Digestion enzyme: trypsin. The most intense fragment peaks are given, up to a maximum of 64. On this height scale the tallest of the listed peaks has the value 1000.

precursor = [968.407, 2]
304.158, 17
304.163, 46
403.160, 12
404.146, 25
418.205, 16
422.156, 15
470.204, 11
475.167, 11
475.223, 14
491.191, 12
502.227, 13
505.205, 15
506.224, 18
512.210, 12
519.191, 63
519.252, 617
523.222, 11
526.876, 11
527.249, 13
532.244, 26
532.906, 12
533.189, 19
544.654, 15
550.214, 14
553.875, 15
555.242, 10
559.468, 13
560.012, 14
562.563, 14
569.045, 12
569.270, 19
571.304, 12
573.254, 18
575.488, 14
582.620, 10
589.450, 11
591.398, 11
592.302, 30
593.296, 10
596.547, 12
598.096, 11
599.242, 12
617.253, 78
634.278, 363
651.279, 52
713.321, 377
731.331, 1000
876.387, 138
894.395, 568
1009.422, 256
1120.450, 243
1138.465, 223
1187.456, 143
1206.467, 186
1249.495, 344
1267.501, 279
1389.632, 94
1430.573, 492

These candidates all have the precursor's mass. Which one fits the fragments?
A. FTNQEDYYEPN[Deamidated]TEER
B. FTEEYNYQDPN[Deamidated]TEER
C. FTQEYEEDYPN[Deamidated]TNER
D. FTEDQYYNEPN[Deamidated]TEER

C; FTQEYEEDYPN[Deamidated]TNER. Counting the matched b and y ions gives 1 for A, 1 for B, 11 for C and 1 for D.

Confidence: confident
Ion assignments:
y2	304.16
internal-EYE-H2O	404.15
y3	418.21
internal-EYE	422.16
y4-NH3	502.23
b4	506.22
y4	519.25
internal-QEYE	550.21
y5-NH3	617.25
y5	634.28
b5-H2O	651.28
y6-H2O	713.32
y6	731.33
y7-H2O	876.39
y7	894.40
y8	1009.42
y9-H2O	1120.45
y9	1138.47
b9-H2O	1187.46
y10-H2O	1249.50
y10	1267.50
y11	1430.57